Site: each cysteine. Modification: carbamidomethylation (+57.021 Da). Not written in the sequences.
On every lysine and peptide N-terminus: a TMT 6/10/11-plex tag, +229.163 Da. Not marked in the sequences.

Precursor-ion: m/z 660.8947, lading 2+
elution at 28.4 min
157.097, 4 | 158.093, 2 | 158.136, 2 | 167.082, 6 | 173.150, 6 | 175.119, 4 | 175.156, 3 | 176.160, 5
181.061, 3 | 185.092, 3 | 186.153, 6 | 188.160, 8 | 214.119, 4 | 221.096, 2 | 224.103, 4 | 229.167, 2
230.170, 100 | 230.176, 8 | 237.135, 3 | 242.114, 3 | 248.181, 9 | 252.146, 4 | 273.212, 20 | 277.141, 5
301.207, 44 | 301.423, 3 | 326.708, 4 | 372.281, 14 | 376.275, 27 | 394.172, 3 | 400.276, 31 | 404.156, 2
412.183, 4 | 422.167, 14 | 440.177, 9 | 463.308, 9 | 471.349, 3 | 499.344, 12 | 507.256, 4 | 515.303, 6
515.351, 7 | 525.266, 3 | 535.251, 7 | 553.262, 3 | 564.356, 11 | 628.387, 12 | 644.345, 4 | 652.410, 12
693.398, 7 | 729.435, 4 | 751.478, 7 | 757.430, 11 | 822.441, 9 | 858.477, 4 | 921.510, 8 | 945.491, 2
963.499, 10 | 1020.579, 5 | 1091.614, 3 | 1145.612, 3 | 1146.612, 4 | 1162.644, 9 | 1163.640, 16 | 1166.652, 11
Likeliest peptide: AVVEETSK
Assignment confidence: very strong, 99%
Mods: only the fixed ones; Formula: C52[13C]8H103N11[15N]2O19; Theoretical neutral mass: 1319.7702 Da; Error: +3.5 ppm; Intensity explained: 57%; Measured neutral mass: 1319.775 Da; Residues the ladder does not order: none
Interpreted peaks:
cleaved tag	230.17
a1	273.21
b1	301.21
a2	372.28
y1	376.28
b2	400.28
y2	463.31
a3	471.35
b3	499.34
y3	564.36
b4	628.39
y4	693.40
a5	729.44
b5	757.43
y5	822.44
b6	858.48
y6	921.51
y7	1020.58

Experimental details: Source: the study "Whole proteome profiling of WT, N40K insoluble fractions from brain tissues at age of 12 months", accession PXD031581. The sample under study is from Mus musculus. Sample conditions: run type: fraction series; material: hippocampus; time: 12 months of age; extract: RIPA-insoluble fraction (8 M urea, 2% SDS); tmt mix: wild type and N40K transgenic; fraction: 33. Digestion: trypsin. Spectra were acquired by HCD fragmentation; the instrument was Q Exactive HF.